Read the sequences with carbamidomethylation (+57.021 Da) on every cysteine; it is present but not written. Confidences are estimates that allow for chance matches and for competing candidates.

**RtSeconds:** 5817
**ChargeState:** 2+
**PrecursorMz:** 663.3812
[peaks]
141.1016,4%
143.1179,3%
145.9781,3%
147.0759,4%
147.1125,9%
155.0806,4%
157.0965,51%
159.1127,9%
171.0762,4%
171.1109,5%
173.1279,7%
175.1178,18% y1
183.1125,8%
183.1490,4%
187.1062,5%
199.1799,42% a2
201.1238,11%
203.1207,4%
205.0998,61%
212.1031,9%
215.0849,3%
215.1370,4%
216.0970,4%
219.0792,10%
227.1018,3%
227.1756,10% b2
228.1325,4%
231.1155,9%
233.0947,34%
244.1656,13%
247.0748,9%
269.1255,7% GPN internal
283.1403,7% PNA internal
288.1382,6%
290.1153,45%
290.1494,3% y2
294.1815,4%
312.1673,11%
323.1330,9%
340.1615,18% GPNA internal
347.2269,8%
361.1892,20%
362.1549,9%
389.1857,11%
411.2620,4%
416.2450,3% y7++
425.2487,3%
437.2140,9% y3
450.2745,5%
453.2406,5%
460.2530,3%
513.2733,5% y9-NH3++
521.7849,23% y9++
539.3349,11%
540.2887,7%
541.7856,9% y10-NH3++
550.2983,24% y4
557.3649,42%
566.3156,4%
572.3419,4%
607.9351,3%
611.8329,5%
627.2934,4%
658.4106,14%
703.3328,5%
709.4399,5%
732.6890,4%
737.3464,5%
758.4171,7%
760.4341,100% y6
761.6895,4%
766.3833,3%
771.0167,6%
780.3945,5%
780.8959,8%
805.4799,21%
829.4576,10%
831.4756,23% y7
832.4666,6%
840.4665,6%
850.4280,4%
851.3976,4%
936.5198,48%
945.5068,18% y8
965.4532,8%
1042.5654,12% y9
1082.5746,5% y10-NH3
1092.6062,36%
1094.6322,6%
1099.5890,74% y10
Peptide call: LIGPNAPLIFDR - 0.99
Formula: C62H100N16O16
Mass error: -1.9 ppm
Backbone bonds with an ion: 9 of 11
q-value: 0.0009
Neutral mass: 1324.748 Da
Cleavage: one end was not made by the enzyme
Order not fixed by the main ion series: P7-L8

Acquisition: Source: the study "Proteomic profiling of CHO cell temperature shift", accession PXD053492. The sample material stems from Cricetulus griseus. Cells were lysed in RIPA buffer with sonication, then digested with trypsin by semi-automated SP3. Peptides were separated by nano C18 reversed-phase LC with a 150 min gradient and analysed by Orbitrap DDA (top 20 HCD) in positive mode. The sample: strain: CHO-K1 (monoclonal antibody producing); material: cells; medium: SFM-II; treatment: temperature shift to 31 °C. The peptides result from digestion with trypsin. Peptides were fragmented with HCD and the spectra were recorded on Orbitrap Eclipse.